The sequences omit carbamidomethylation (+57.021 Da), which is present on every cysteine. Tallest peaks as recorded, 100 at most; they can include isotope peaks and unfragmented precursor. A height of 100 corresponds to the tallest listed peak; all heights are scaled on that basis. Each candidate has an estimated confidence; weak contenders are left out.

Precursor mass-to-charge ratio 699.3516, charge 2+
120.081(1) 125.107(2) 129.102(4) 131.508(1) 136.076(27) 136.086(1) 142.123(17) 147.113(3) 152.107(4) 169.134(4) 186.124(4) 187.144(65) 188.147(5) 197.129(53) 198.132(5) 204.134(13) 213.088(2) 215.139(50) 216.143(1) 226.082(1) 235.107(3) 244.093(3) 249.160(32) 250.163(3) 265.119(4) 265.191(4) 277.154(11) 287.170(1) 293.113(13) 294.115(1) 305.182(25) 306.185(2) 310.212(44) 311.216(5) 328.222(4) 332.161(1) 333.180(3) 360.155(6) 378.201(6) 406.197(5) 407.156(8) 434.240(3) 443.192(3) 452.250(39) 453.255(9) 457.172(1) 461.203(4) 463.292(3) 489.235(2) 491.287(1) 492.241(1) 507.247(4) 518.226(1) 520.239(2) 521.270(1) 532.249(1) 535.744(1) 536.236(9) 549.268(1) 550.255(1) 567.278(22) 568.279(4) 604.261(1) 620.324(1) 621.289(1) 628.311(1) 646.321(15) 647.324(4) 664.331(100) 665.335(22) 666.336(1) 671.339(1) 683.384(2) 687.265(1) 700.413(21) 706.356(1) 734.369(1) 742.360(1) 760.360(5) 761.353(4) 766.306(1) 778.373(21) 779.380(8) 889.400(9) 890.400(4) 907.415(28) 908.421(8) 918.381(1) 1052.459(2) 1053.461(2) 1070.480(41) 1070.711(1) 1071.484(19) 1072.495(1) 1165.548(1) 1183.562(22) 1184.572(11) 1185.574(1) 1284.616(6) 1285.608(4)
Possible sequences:
1. ITLYENPN(+0.98)FTGK - 99%
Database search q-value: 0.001; Neutral mass: 1396.689 Da; Order taken from the database: none
What each peak is: 147.113 y1, 204.134 y2, 305.182 y3, 452.250 y4, 567.278 y5, 664.331 y6, 778.373 y7, 907.415 y8, 1070.480 y9, 535.744 y9++, 1183.562 y10, 1284.616 y11, 215.139 b2, 328.222 b3, 491.287 b4, 620.324 b5, 734.369 b6, 129.102 y1-H2O, 186.124 y2-H2O, 287.170 y3-H2O, 434.240 y4-H2O, 549.268 y5-H2O, 550.255 y5-NH3, 646.321 y6-H2O, 760.360 y7-H2O, 761.353 y7-NH3, 889.400 y8-H2O, 1052.459 y9-H2O, 1165.548 y10-H2O, 197.129 b2-H2O, 310.212 b3-H2O, 187.144 a2, 463.292 a4, 213.088 PN(+0.98) internal, 226.082 EN-H2O internal, 244.093 EN internal, 249.160 LY-CO internal, 265.119 YE-CO internal, 277.154 LY internal, 293.113 YE internal, 360.155 PN(+0.98)F internal, 378.201 TLY internal, 406.197 LYE internal, 407.156 YEN internal, 461.203 PN(+0.98)FT internal, 507.247 TLYE internal, 518.226 PN(+0.98)FTG internal, 520.239 LYEN internal, 120.081 imm F, 136.076 imm Y, 188.147 a2 isotope, 198.132 b2-H2O isotope, 216.143 b2 isotope, 250.163 LY-CO internal isotope, 294.115 YE internal isotope, 306.185 y3 isotope, 311.216 b3-H2O isotope, 453.255 y4 isotope, 568.279 y5 isotope, 647.324 y6-H2O isotope, 665.335 y6 isotope, 666.336 y6 2nd isotope, 779.380 y7 isotope, 890.400 y8-H2O isotope, 908.421 y8 isotope, 1053.461 y9-H2O isotope, 1071.484 y9 isotope, 1072.495 y9 2nd isotope, 1184.572 y10 isotope, 1185.574 y10 2nd isotope, 1285.608 y11 isotope

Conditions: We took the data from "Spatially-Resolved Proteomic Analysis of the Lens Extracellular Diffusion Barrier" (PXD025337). Taxonomy: Bos taurus. The enzyme used for digestion was trypsin. Acquired on Q Exactive Plus with HCD.